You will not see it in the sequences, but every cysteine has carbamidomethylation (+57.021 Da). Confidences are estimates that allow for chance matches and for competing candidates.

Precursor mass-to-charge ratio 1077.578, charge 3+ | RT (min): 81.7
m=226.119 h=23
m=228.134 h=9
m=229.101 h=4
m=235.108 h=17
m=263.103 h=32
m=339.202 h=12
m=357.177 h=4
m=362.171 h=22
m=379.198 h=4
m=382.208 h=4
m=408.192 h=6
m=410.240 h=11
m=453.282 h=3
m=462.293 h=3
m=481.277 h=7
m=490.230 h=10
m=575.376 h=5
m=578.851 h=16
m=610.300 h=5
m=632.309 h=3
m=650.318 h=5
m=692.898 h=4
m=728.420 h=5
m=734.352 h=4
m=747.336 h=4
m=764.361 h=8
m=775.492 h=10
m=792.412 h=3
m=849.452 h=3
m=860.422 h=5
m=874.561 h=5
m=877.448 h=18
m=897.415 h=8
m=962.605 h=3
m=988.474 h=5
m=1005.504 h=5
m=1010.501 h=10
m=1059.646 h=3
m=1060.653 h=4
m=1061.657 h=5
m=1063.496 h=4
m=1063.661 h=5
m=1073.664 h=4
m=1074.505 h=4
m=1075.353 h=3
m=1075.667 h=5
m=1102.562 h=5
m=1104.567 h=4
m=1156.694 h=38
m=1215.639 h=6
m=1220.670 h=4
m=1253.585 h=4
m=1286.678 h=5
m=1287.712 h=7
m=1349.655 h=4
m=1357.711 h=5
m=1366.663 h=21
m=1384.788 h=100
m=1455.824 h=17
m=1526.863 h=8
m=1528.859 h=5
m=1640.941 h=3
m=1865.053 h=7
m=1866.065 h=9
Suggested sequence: DFVQPFYIENLPQLAAPMPNAVTVLTTLK
Match confidence: secure, 99%
Elemental formula: C151H236N34O42S; Theoretical neutral mass: 3229.7097 Da; Share of listed intensity explained: 79%; Backbone bonds with an ion: 17 of 28; From protein: Slr0458 protein (slr0458, P74697); Position in protein: 71-99; Protein's organism: Synechocystis sp.; Neutral mass: 3229.712 Da
Fragment annotation: 462.293 = y4, 575.376 = y5, 775.492 = y7, 874.561 = y8, 1059.646 = y10, 1156.694 = y11, 578.851 = y11++, 1384.788 = y13, 692.898 = y13++, 1455.824 = y14, 728.420 = y14++, 1526.863 = y15, 1865.053 = y18, 263.103 = b2, 362.171 = b3, 490.230 = b4, 734.352 = b6, 897.415 = b7, 1010.501 = b8, 1253.585 = b10, 1366.663 = b11, 235.108 = a2, 226.119 = int. QP, 228.134 = int. VQ, 229.101 = int. PM, 339.202 = int. LPQ, 357.177 = int. IEN, 382.208 = int. PNAV, 408.192 = int. PFY, 410.240 = int. PQLA, 481.277 = int. PQLAA, 610.300 = int. PMPNAV, 650.318 = int. PFYIE, 764.361 = int. PFYIEN, 1060.653 = y10 isotope, 1061.657 = y10 2nd isotope, 1866.065 = y18 isotope

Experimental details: Organism of origin: Synechocystis sp. PCC 6803 substr. GT-I. Sample details: strain: PCC 6803 substrain GT-I; material: cells; medium: BG-11; setting: turbidostat photobioreactor, artificial day-night light regime, 7% CO2. The digesting enzyme was trypsin. Peptides were fragmented with HCD and the spectra were recorded on Q Exactive HF.